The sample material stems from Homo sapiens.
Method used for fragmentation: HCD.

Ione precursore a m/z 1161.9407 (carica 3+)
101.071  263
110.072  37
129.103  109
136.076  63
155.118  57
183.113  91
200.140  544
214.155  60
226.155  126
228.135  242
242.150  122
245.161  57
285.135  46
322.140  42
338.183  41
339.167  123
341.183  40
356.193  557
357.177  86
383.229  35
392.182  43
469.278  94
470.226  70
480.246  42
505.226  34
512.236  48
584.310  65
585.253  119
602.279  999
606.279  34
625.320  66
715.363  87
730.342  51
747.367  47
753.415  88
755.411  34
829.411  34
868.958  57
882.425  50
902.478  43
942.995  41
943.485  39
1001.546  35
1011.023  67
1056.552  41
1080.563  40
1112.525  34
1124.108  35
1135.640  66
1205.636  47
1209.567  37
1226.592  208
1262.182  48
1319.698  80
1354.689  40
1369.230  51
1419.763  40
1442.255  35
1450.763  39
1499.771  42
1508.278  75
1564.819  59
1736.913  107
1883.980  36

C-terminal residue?
Asparagine (N)

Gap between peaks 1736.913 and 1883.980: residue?
Observed 147.067, residue mass 147.068, matched to phenylalanine (F).

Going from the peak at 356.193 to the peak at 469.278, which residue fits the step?
For a gap of 113.085, the match is leucine or isoleucine (L/I), with residue mass 113.084.

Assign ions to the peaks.
  505.226 y4
  602.279 y5 +P
  715.363 y6 +I
  1226.592 y11
  1354.689 y12 +K
  1736.913 y16
  868.958 y16^2
  1883.980 y17 +F
  1011.023 y18^2 +H
  1124.108 y20^2 +LI
  1205.636 y21^2 +Y
  1262.182 y22^2 +L
  1319.698 y23^2 +D
  1369.230 y24^2 +V
  1450.763 y25^2 +Y
  1508.278 y26^2 +D
  1564.819 y27^2 +L
  228.135 b2 +NL
  356.193 b3 +Q
  469.278 b4 +L
  584.310 b5 +D
  747.367 b6 +Y
  585.253 y5-17
  1209.567 y11-17
  1442.255 y25-17^2
  1499.771 y26-17^2
  338.183 b3-18
  339.167 b3-17
  730.342 b6-17
  829.411 b7-17
  200.140 a2
  214.155 internal LQ-28
  226.155 internal KP
  242.150 internal LQ
  285.135 internal HF
  341.183 internal PKD
  357.177 internal QLD
  383.229 internal PVSV
  392.182 internal LDY
  470.226 internal PKDE
  512.236 internal PGEEV
  625.320 internal PGEEVI
  101.071 imm. Q
  110.072 imm. H
  136.076 imm. Y

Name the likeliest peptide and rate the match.
NLQLDYVDLYLIHFPVSVKPGEEVIPKDEN
Confidence: 99%
Close rivals: n/a

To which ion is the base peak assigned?
Assignment for m/z 602.279: y5, i.e. the last 5 residues (PKDEN), charge 1+.